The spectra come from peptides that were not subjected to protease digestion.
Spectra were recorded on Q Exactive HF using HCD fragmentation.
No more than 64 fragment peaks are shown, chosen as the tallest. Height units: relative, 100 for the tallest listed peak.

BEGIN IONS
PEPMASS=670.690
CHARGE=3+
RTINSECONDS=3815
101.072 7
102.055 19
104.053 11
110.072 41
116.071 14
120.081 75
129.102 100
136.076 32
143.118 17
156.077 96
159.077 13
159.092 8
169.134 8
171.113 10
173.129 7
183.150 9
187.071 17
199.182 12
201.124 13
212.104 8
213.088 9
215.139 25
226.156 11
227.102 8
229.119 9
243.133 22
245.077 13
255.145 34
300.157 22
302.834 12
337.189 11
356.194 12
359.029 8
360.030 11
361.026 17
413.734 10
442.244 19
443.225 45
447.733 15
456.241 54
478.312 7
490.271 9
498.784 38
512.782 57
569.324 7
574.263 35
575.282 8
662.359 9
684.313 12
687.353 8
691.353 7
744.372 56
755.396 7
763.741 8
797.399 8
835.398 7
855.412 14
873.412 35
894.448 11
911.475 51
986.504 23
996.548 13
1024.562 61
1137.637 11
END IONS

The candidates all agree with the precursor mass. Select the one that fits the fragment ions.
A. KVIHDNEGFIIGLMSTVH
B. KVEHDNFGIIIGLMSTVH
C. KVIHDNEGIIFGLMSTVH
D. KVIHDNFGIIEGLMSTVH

D, KVIHDNFGIIEGLMSTVH. Matched b and y ions by option: 10 for A, 8 for B, 10 for C and 18 for D.

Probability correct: 0.99
Annotation: 156.077 = y(1), 120.081 = imm(F), 1024.562 = b(9), 512.782 = b(9)++, 744.372 = y(7), 456.241 = b(8)++, 911.475 = b(8), 443.225 = y(4), 110.072 = imm(H), 574.263 = y(5), 873.412 = y(8), 255.145 = y(2), 215.139 = internal-IE-CO, 986.504 = y(9), 243.133 = internal-IE, 300.157 = internal-IEG, 102.055 = imm(E), 143.118 = internal-GI-CO, 187.071 = internal-EG, 447.733 = b(8)-NH3++, 855.412 = y(8)-H2O, 159.077 = internal-EG-CO, 201.124 = internal-TV, 356.194 = y(3), 104.053 = imm(M), 894.448 = b(8)-NH3, 1137.637 = b(10), 171.113 = internal-GI, 662.359 = b(12)++, 687.353 = y(6), 569.324 = b(10)++, 478.312 = b(4), 835.398 = y(15)++, 173.129 = internal-TV-CO